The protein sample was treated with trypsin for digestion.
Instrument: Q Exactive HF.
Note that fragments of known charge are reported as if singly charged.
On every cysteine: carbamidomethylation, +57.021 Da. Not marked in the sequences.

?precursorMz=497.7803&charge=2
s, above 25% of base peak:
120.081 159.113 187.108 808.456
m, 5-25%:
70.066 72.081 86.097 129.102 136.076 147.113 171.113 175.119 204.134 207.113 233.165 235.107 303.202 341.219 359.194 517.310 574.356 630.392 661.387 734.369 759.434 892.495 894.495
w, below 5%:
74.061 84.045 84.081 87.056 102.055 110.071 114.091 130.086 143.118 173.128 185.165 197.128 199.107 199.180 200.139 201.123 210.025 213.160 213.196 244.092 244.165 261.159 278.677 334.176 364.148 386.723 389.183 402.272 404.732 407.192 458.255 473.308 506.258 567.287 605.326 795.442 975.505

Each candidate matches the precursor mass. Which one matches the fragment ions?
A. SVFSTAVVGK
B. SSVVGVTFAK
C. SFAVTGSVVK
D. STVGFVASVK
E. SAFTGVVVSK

SVFSTAVVGK, labeled A.

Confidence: 99%
Ion assignments:
- a2, 159.11
- F immonium, 120.08
- b2, 187.11
- y8, 808.46
- y7, 661.39
- int FS-CO, 207.11
- y3, 303.20
- V immonium, 72.08
- int FS, 235.11
- y2, 204.13
- y6, 574.36
- int AV, 171.11
- y1-H2O, 129.10
- int STAV, 359.19
- y1, 147.11
- y5, 473.31
- y4, 402.27
- K-NH3 immonium, 84.08
- int FSTA, 407.19
- b3, 334.18
- y6-H2O++, 278.68
- y8++, 404.73
- y1-NH3, 130.09
- int AV-CO, 143.12
- T immonium, 74.06